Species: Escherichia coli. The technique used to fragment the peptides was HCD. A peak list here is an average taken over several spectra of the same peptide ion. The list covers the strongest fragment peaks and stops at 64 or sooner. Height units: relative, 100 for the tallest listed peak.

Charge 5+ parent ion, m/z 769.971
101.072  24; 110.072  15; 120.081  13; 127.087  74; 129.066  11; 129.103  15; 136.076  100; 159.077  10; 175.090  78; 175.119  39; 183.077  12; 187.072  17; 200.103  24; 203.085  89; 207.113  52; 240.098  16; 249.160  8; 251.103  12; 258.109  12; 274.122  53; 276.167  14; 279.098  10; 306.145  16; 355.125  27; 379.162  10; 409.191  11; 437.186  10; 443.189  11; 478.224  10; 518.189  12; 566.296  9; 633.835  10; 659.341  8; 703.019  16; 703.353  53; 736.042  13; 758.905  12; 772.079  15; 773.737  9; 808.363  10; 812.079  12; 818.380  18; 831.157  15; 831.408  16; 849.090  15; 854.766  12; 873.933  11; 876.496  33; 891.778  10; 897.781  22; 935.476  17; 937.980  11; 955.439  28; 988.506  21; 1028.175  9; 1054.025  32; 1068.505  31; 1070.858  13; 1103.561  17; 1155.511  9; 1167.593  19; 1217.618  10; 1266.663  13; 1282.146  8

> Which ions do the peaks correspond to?
y(1) 175.119, y(4) 566.296, y(5) 703.353, y(6) 818.380, y(7) 955.439, y(7)++ 478.224, y(9) 1167.593, y(10) 1266.663, y(10)++ 633.835, y(12)++ 758.905, y(14)++ 873.933, y(15)++ 937.980, y(16)++ 988.506, y(16)+++ 659.341, y(17)++ 1054.025, y(17)+++ 703.019, y(18)++ 1103.561, y(18)+++ 736.042, y(19)+++ 773.737, y(20)++ 1217.618, y(20)+++ 812.079, y(21)+++ 854.766, y(22)+++ 897.781, y(23)+++ 935.476, y(25)+++ 1028.175, y(27)+++ 1070.858, b(2) 203.085, b(3) 274.122, b(4) 437.186, b(11) 1155.511, a(2) 175.090, a(4) 409.191, internal-GA 129.066, internal-AD-CO 159.077, internal-AD 187.072, internal-AQ 200.103, internal-EQ-H2O 240.098, internal-DY-CO 251.103, internal-EQ 258.109, internal-DY 279.098, internal-AYA 306.145, imm(Q) 101.072, imm(H) 110.072, imm(Y) 136.076

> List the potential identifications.
#1 AMAYAQGADYLEQDLVMTKDDHLVVLHDHYLDR | 99%

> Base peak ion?
The peak at m/z 136.076 is assigned to imm(Y), which represents the immonium ion of tyrosine.

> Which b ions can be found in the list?
b2, b3, b4 and b11.